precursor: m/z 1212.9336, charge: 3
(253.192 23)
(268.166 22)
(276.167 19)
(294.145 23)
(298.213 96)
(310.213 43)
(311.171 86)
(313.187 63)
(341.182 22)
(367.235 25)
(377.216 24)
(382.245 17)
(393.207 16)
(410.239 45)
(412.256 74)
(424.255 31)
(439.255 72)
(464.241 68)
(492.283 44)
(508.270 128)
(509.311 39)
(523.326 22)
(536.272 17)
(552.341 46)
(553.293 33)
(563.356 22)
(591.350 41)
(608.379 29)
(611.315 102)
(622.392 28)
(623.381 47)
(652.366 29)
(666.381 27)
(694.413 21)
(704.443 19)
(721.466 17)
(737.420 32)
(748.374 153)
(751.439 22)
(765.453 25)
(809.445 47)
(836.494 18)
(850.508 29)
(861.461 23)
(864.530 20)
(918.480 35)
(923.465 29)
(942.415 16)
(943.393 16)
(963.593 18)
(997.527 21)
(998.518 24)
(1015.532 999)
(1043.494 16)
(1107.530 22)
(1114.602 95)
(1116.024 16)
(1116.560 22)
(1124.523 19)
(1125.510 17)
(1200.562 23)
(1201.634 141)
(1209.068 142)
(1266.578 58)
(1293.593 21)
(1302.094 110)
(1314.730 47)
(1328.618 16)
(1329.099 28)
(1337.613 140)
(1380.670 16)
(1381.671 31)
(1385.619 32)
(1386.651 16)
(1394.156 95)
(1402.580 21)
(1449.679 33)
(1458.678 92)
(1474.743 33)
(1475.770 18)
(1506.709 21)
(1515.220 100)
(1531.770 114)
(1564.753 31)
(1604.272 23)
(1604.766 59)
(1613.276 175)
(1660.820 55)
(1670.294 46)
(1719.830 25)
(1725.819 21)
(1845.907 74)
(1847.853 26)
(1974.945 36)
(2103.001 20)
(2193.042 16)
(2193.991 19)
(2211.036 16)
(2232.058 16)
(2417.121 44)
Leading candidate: VVVNPVLELAADGEQQEGQEGC(cam)LSVPGLHFSTTR
How sure: almost certain, 99%
Alternative assignments: nothing close
Monoisotopic mass: 3635.7890 Da | Bonds covered: 29 of 33 | Protein: Peptide deformylase (def, Q0RM09) | Location: 76-109 | Species: Frankia alni | Measured neutral mass: 3635.779 Da | Order taken from the database: G13-E14, G18-Q19, T33-R34
Assigned peaks:
int PGL	268.166
y(2)	276.167
b(3)	298.213
int PVL	310.213
int VNP	311.171
int VVN	313.187
int SVPG	341.182
int VPGL	367.235
y(3)	377.216
int VVNP	410.239
b(4)	412.256
int NPVL	424.255
int PVLE	439.255
y(4)	464.241
b(5)-NH3	492.283
y(9)(2+)	508.270
b(5)	509.311
int PVLEL	552.341
b(6)-NH3	591.350
b(6)	608.379
y(5)	611.315
int PVLELA	623.381
b(7)-NH3	704.443
b(7)	721.466
y(6)	748.374
b(8)	850.508
y(7)	861.461
y(8)	918.480
b(9)	963.593
y(9)-H2O	997.527
y(9)-NH3	998.518
y(9)	1015.532
y(19)-NH3(2+)	1043.494
y(20)-NH3(2+)	1107.530
y(10)	1114.602
y(20)(2+)	1116.024
y(22)-NH3(2+)	1200.562
y(11)	1201.634
y(22)(2+)	1209.068
y(23)(2+)	1266.578
y(24)-NH3(2+)	1293.593
y(24)(2+)	1302.094
y(12)	1314.730
y(25)-H2O(2+)	1328.618
y(25)-NH3(2+)	1329.099
y(25)(2+)	1337.613
y(26)(2+)	1394.156
y(27)-H2O(2+)	1449.679
y(27)(2+)	1458.678
y(13)	1474.743
y(28)-NH3(2+)	1506.709
y(28)(2+)	1515.220
y(14)	1531.770
y(29)(2+)	1564.753
y(30)-H2O(2+)	1604.272
y(30)-NH3(2+)	1604.766
y(30)(2+)	1613.276
y(15)	1660.820
y(31)(2+)	1670.294
y(32)(2+)	1719.830
y(17)	1845.907
y(18)	1974.945
y(19)	2103.001
y(22)	2417.121

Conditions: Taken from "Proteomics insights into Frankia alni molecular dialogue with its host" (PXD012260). The biological source of the sample is Frankia alni ACN14a. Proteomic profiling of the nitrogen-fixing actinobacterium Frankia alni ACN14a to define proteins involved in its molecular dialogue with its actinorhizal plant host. Sample conditions: strain: ACN14a. The peptides result from digestion with trypsin. Measurements were performed with Q Exactive as the instrument.